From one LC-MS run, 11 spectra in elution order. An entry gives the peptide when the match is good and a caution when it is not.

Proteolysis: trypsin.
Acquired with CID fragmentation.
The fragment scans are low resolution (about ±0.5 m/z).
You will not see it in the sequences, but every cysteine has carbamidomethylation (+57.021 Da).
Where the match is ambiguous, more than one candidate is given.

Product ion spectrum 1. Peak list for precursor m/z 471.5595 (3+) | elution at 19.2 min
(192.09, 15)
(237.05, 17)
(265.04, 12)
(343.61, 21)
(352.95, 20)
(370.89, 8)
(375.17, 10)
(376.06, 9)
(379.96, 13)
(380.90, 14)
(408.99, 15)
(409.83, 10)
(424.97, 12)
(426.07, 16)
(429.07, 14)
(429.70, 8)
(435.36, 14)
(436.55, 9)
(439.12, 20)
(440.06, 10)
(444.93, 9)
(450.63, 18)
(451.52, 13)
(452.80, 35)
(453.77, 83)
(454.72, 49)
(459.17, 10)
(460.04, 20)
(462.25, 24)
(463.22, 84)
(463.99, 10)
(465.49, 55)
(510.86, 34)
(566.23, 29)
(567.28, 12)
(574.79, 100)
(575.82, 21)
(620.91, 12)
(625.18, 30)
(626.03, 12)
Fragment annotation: none made
Proposed sequence: none found

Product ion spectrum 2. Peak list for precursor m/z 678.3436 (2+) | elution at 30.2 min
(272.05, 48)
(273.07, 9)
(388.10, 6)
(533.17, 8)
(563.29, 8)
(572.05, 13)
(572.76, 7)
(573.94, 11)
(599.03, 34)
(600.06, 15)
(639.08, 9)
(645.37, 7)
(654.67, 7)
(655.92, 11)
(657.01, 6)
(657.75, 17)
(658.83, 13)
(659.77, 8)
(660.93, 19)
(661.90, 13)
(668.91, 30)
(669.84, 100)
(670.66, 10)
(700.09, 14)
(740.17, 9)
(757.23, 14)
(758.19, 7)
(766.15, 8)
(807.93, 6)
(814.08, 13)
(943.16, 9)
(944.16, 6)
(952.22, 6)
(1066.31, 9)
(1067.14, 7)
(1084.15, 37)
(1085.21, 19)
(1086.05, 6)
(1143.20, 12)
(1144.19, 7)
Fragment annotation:
  272.05 y2
  599.03 y5
  700.09 y6
  814.08 y7
  943.16 y8
  1143.20 y10
  572.05 y10(2+)
  655.92 b6
  757.23 b7
  1084.15 b10
  639.08 b6-17
  740.17 b7-17
  952.22 b9-17
  1066.31 b10-18
  668.91 precursor-18(2+)
  600.06 y5+i
  657.01 b6+i
  758.19 b7+i
  944.16 y8+i
  1085.21 b10+i
  1144.19 y10+i
Proposed sequence: IVTVENTPDDPR - more likely than not, 80%

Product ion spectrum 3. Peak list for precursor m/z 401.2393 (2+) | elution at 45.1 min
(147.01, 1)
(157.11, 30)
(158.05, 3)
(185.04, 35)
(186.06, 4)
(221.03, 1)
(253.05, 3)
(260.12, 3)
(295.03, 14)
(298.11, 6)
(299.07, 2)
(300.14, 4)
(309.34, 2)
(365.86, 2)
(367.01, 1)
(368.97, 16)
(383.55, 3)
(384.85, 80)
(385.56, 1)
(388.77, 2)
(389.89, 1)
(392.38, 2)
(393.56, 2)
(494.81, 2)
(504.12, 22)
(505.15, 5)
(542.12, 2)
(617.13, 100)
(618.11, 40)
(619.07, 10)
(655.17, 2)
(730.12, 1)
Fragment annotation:
  147.01 y1
  260.12 y2
  504.12 y4
  617.13 y5
  365.86 y6(2+)
  185.04 b2
  298.11 b3
  542.12 b5
  300.14 y5-18(2+)
  157.11 a2
  505.15 y4+i
  618.11 y5+i
Proposed sequence: ALLDELK - more likely than not, 65%; alternatively AILDELK - less likely, 25%
The I/L forms fit the peaks equally well.

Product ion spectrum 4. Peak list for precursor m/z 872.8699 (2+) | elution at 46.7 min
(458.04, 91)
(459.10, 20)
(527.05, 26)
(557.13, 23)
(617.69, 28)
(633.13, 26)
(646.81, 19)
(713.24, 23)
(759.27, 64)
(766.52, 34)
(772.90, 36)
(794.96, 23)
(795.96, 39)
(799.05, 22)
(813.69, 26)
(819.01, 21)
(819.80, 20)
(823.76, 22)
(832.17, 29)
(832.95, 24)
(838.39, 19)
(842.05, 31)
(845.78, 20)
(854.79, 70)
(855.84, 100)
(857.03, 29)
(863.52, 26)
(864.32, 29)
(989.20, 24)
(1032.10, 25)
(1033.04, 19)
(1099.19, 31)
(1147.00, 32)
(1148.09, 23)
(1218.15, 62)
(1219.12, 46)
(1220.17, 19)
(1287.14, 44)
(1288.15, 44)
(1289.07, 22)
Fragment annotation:
  633.13 y5
Proposed sequence: M[+15.9949]VGEYDSAENSLEER - less likely, 25%

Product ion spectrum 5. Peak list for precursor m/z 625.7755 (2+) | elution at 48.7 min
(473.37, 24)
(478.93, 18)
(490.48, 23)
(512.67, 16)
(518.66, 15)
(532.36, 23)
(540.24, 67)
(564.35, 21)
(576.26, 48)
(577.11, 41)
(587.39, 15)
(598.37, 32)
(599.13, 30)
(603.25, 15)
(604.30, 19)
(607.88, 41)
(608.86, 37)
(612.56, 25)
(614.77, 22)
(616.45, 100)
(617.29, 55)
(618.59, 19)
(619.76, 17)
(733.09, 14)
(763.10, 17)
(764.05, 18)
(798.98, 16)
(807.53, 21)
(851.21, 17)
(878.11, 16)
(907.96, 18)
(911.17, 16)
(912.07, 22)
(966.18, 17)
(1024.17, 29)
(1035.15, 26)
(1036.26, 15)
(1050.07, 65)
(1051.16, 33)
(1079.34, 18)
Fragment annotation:
  576.26 y9(2+)
  616.45 precursor-18(2+)
Proposed sequence: VTGDDWDTWR - more likely than not, 80%

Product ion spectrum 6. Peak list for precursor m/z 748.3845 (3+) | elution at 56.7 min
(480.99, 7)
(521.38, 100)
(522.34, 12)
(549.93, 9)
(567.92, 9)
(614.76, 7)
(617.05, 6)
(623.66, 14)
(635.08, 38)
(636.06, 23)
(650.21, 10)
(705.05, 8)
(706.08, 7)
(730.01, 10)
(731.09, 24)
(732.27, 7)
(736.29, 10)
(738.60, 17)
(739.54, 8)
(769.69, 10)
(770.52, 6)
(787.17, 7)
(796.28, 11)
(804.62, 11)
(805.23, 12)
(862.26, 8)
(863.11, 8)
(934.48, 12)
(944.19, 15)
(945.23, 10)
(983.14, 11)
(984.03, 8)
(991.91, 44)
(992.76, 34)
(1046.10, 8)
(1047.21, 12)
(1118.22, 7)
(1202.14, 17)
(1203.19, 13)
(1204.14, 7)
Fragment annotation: none made
Proposed sequence: no reliable match

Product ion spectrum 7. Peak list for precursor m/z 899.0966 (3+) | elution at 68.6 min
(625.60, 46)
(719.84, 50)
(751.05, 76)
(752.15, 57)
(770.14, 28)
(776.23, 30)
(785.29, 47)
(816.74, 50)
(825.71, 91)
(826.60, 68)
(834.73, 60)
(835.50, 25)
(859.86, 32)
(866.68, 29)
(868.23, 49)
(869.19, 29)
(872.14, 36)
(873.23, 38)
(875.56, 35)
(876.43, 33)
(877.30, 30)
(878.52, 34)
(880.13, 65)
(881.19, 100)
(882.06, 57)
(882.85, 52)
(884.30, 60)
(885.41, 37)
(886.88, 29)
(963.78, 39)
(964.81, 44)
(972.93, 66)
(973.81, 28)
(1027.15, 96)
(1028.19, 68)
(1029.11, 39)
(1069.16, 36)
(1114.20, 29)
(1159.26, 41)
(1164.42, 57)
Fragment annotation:
  751.05 y7
  880.13 y8
  1027.15 y9
  884.30 y16(2+)
  785.29 b14(2+)
  834.73 b15(2+)
  972.93 b17(2+)
  1028.19 y9+i
Proposed sequence: AYHEQLSVPEITNSVFEPSSMMAK - highly likely, 85%

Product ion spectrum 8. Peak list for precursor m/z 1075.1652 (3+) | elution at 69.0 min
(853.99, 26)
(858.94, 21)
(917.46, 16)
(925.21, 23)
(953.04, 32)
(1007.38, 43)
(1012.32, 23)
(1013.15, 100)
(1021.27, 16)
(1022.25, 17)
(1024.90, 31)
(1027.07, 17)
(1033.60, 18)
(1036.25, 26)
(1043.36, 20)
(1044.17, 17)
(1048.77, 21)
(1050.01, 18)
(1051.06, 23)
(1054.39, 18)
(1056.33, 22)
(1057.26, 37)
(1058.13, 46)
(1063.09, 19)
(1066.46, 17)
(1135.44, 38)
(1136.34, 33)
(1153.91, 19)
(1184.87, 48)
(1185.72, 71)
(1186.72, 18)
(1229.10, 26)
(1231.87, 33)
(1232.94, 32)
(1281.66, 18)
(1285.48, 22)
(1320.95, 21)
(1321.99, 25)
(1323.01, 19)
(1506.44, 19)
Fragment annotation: none made
Proposed sequence: none found

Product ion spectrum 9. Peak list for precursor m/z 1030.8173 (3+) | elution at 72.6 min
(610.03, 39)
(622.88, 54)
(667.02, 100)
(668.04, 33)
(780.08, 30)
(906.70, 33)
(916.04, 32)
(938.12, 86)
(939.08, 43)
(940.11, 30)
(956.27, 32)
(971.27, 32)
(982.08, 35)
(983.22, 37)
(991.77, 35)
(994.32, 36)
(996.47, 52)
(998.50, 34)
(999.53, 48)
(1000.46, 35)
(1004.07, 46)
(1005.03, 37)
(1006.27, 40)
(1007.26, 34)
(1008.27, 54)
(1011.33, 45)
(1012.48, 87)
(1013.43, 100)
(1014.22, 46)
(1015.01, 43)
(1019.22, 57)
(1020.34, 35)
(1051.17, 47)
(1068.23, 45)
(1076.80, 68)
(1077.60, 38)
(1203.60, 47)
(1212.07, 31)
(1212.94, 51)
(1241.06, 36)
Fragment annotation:
  610.03 y4
  667.02 y5
  780.08 y6
  938.12 y8
  1051.17 y9
  906.70 b16(2+)
  1076.80 b20(2+)
  1241.06 b24(2+)
  668.04 y5+i
  939.08 y8+i
Proposed sequence: EQLEGADNKPELCSQLGAVLGTLGDCCR - highly likely, 90%

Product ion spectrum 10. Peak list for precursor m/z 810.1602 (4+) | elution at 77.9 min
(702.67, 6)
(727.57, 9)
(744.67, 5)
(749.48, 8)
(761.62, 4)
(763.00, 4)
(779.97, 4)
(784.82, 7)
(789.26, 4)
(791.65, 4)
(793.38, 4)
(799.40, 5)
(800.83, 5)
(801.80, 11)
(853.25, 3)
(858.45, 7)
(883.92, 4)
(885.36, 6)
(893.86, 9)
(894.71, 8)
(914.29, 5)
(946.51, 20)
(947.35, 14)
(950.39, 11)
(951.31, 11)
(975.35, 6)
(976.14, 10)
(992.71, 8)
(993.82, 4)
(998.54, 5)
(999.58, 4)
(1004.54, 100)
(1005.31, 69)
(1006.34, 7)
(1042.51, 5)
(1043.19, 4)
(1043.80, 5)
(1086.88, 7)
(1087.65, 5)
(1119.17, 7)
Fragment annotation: none made
Proposed sequence: no confident match

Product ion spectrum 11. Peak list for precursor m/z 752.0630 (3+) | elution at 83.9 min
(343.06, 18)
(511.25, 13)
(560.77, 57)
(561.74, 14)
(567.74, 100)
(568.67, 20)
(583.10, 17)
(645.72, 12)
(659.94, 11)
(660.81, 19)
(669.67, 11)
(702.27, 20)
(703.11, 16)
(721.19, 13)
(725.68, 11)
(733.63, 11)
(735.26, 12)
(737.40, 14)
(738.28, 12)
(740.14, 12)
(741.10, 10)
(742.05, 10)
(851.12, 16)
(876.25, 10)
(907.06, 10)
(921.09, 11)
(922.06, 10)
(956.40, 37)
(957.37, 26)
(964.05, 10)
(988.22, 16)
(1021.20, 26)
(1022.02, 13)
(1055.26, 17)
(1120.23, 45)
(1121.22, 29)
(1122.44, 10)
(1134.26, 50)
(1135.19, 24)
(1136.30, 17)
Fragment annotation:
  343.06 y3
  1134.26 y11
  567.74 y11(2+)
  645.72 y13(2+)
  702.27 y14(2+)
  851.12 b7
  964.05 b8
  1021.20 b9
  1120.23 b10
  560.77 b10(2+)
  956.40 b18(2+)
  1022.02 b9+i
  1121.22 b10+i
  1135.19 y11+i
Proposed sequence: VYCPLFAIGVPGYFNGGVPVK - highly likely, 90%